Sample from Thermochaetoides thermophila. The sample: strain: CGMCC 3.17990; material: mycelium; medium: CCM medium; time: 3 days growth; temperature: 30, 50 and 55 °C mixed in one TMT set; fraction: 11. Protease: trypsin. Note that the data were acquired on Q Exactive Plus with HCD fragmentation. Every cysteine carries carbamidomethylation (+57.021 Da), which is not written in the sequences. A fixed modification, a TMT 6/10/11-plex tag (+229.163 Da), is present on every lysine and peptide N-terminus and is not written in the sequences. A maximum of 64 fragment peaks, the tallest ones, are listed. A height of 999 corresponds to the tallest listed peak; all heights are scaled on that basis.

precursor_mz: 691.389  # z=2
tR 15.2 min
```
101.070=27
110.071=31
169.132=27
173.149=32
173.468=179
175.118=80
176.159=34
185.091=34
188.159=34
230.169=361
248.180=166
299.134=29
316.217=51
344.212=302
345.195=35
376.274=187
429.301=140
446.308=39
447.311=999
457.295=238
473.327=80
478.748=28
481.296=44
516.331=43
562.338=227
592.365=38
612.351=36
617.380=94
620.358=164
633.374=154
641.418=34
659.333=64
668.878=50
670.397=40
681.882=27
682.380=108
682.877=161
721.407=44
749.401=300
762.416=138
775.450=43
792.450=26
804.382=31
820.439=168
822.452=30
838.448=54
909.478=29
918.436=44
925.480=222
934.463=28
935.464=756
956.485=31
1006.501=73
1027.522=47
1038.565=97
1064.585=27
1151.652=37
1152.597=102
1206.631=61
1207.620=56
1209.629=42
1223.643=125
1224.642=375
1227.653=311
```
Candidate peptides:
#1 NIYEAN[+0.9840]AK: 99%
Theoretical neutral mass: 1380.7655 Da
Explained intensity: 64%
Cleavages seen: 7 of 7
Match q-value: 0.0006
Protein: Uncharacterized protein (CTHT_0034160, G0S647)
Measured neutral mass: 1380.763 Da
Stretches of unproven order: none
What each peak is:
ion	m/z
intact tag	230.17
a1	316.22
b1	344.21
y1	376.27
a2	429.30
y2	447.31
b2	457.30
y3	562.34
a3	592.37
b3	620.36
y4	633.37
parent-H2O^2	682.38
parent-NH3^2	682.88
a4	721.41
b4	749.40
y5	762.42
b5	820.44
b6-NH3	918.44
y6	925.48
b6	935.46
b7	1006.50
y7	1038.57